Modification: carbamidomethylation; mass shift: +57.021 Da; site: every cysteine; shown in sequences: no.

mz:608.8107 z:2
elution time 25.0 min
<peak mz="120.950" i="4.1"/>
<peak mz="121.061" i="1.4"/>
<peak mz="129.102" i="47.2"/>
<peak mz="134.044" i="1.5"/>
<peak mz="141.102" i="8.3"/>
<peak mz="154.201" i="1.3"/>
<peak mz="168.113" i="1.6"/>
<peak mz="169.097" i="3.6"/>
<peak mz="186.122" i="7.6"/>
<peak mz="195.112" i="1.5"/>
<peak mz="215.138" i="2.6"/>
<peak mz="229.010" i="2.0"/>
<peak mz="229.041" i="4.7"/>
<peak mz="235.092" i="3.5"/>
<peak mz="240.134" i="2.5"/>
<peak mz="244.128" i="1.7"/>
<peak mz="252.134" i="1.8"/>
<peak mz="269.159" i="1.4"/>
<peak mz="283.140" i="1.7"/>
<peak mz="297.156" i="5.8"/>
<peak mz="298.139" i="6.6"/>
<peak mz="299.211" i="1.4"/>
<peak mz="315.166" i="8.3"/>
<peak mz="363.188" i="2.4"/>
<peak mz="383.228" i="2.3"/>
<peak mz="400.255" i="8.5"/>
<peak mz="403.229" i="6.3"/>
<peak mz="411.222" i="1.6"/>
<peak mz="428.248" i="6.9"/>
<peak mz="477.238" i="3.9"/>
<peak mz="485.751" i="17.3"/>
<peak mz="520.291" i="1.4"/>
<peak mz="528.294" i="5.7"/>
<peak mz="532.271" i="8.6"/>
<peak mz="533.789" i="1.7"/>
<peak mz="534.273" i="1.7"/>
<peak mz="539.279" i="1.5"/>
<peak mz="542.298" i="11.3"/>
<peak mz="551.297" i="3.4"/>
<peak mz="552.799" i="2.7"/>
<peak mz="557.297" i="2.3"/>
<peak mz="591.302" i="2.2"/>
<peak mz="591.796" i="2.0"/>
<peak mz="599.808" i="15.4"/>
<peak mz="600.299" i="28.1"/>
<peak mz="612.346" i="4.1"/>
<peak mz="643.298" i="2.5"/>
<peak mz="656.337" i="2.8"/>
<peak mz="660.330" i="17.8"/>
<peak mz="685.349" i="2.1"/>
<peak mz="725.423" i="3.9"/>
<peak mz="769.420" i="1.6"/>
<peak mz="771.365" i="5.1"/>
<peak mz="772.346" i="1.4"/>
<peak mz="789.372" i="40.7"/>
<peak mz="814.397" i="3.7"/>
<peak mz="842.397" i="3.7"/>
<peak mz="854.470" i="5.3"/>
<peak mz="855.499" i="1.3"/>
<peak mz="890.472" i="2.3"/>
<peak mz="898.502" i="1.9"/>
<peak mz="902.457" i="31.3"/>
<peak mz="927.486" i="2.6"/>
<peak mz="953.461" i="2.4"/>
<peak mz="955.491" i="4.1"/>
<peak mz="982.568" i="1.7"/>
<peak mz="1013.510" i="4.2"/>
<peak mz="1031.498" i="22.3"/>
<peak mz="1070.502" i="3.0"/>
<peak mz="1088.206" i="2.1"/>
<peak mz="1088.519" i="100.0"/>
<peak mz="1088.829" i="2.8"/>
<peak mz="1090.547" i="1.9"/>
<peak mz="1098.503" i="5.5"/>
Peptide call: KGEIEQERID
Est. probability: 60%
Runners-up: KGEIEQERLD - 40%
I/L variants: identical fragment masses.
Peak annotations for the leading candidate: 134.044 y1, 168.113 b2-H2O, 169.097 b2-NH3, 186.122 b2, 297.156 b3-H2O, 298.139 b3-NH3, 315.166 b3, 400.255 a4, 403.229 y3, 411.222 b4-NH3, 428.248 b4, 477.238 b8-NH3++, 485.751 b8++, 532.271 y4, 539.279 b5-H2O, 542.298 b9++, 557.297 b5, 599.808 prec-H2O++, 600.299 prec-NH3++, 643.298 y5-NH3, 660.330 y5, 685.349 b6, 771.365 y6-H2O, 772.346 y6-NH3, 789.372 y6, 814.397 b7, 902.457 y7, 953.461 b8-NH3, 1031.498 y8, 1070.502 y9-H2O, 1088.519 y9

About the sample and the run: The sample was prepared from Homo sapiens. Experimental condition: material: frontal cortex; clinical group: Alzheimer's disease. Proteins were digested with Lys-N. Acquisition: HCD on Orbitrap Eclipse.